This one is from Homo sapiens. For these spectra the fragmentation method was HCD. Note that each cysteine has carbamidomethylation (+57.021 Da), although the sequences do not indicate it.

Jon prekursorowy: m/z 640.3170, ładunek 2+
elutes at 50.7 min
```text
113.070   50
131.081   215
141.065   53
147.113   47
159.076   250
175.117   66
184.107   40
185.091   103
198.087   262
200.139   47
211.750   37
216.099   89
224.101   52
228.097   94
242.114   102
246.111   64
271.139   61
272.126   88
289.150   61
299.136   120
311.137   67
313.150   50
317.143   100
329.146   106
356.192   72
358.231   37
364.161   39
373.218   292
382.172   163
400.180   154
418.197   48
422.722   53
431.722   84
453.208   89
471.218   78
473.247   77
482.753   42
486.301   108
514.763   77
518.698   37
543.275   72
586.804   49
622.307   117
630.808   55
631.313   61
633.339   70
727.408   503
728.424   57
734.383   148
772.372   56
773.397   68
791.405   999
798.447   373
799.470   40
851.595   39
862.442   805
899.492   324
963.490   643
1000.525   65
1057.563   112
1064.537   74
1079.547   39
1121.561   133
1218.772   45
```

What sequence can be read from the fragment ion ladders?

Neutral mass 1278.619 Da (precursor m/z 640.3170, 2+).

y ions: C-terminus first, starting mass water plus a proton (19.018):
y1 175.117: +156.099 = R
y3 373.218: +198.101 = a gap (could be P + T, in either order)
y4 486.301: +113.083 = L/I
y5 633.339: +147.038 = M(+15.99)
y6 734.383: +101.044 = T
y7 791.405: +57.022 = G
y8 862.442: +71.037 = A
y9 963.490: +101.048 = T
y10 1064.537: +101.047 = T
y11 1121.561: +57.024 = G
MH+ minus the last y ion: 158.07 = a gap (could be A + S, or G + T, in either order)

b series from the N-terminal end, starting value H+ (1.007):
b2 159.076: +158.069 = a gap (could be A + S, or G + T, in either order)
b3 216.099: +57.023 = G
b4 317.143: +101.044 = T
b5 418.197: +101.054 = T

From these steps alone: {158.069}GTTAGTM(+15.99)L{198.101}R. Read L as L or I.

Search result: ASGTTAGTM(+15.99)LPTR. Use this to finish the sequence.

AS accounts for the 158.069 gap (calc. 158.069).
PT accounts for the 198.101 gap (calc. 198.100).
The peptide's calculated mass is 1278.624 Da.

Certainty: very high
Annotation: 131.081 (a2) | 141.065 (b2-H2O) | 159.076 (b2) | 175.117 (y1) | 198.087 (b3-H2O) | 216.099 (b3) | 289.150 (a4) | 299.136 (b4-H2O) | 317.143 (b4) | 356.192 (y3-NH3) | 373.218 (y3) | 400.180 (b5-H2O) | 418.197 (b5) | 422.722 (y8-H2O^2) | 431.722 (y8^2) | 471.218 (b6-H2O) | 473.247 (y9-H2O^2) | 486.301 (y4) | 631.313 (parent-H2O^2) | 633.339 (y5) | 727.408 (y7-CH4SO) | 734.383 (y6) | 773.397 (y7-H2O) | 791.405 (y7) | 798.447 (y8-CH4SO) | 862.442 (y8) | 899.492 (y9-CH4SO) | 963.490 (y9) | 1057.563 (y11-CH4SO) | 1064.537 (y10) | 1121.561 (y11)